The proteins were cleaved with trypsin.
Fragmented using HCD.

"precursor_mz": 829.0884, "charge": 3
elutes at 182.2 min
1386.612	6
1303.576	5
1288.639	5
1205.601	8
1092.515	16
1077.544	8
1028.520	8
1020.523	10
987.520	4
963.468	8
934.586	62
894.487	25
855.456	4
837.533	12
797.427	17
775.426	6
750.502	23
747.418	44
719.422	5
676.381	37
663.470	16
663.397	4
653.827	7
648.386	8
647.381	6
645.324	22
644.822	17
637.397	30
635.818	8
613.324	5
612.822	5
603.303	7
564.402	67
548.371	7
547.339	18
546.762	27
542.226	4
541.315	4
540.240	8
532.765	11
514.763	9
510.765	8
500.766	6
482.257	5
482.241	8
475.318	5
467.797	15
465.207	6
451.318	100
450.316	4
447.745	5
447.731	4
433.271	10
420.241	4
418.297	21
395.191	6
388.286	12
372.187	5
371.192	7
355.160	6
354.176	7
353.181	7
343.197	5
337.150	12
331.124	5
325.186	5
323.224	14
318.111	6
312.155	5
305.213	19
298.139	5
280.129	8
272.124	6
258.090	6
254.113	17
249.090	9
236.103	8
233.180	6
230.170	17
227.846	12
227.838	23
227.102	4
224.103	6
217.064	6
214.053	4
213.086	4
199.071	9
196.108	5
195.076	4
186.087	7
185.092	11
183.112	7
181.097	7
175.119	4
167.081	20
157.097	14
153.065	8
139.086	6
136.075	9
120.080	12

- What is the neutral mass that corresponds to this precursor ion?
  Multiplying (m/z − 1.00728) by 3 gives a neutral mass of 2484.243 Da.

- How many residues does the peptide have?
  A total of 16 residues.

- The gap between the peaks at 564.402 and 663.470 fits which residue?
  Between the peaks lies a gap of 99.068, matching valine (V), for which the residue mass is 99.068.

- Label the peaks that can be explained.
  - int PSS-H2O, 254.113
- int PSS, 272.124
- intact tag, 305.213
- int PSSV, 371.192
- b1, 418.297
- y1, 451.318
- y6(2+), 467.797
- y7(2+), 541.315
- b2, 547.339
- y2, 564.402
- y9(2+), 648.386
- y3, 663.470
- b3, 676.381
- a4, 719.422
- b4, 747.418
- y4, 750.502
- y5, 837.533
- y6, 934.586
- b6-H3PO4, 963.468
- b7-H3PO4, 1092.515
- b8-H3PO4, 1205.601
- b8, 1303.576
- b9-H2O, 1386.612

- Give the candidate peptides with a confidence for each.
  (tmtpro)-LEEAM(ox)S(ph)ELTM(ox)PSSVLK(tmtpro) (99%)

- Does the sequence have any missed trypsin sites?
  There are none.

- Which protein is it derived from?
  Tetratricopeptide repeat protein 7A (TTC7A, Q9ULT0), residues 685 to 700.